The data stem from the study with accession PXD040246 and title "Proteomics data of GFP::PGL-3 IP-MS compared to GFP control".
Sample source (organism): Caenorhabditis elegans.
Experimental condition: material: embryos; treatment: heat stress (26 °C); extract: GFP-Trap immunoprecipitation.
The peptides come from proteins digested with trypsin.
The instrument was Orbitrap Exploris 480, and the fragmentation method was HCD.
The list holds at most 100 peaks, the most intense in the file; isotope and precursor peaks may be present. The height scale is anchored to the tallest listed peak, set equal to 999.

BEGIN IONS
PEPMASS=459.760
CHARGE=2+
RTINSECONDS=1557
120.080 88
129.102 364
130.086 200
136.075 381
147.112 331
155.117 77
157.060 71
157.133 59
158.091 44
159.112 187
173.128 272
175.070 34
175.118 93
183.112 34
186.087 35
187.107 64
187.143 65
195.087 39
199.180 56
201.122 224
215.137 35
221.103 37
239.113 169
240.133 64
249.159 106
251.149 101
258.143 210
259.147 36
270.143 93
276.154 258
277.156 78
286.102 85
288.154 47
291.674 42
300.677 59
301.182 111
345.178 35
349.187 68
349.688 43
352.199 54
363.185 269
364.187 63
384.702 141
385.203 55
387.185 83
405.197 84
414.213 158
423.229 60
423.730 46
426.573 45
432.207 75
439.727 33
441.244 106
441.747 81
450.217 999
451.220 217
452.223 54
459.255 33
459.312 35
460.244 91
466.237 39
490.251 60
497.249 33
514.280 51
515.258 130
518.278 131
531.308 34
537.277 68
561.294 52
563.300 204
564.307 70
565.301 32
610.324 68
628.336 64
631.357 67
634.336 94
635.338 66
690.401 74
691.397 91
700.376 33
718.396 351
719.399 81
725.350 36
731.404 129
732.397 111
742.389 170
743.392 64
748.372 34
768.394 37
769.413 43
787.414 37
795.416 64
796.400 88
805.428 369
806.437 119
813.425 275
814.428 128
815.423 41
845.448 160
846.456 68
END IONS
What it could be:
#1 LSSLIEEK - 99%
Formula: C40H71N9O15; Calculated mass: 917.5070 Da; Share of listed intensity explained: 31%; Cleavages seen: 7 of 7; Neutral mass: 917.505 Da; Residues whose order the peaks leave open: none
Fragment assignments: 129.10 y1-H2O; 130.09 y1-NH3; 147.11 y1; 173.13 a2; 183.11 b2-H2O; 201.12 b2; 258.14 y2-H2O; 259.15 y2-H2O 13C; 270.14 b3-H2O; 276.15 y2; 277.16 y2 13C; 288.15 b3; 387.19 y3-H2O; 405.20 y3; 518.28 y4; 631.36 y5; 718.40 y6; 719.40 y6 13C; 787.41 y7-H2O; 805.43 y7; 806.44 y7 13C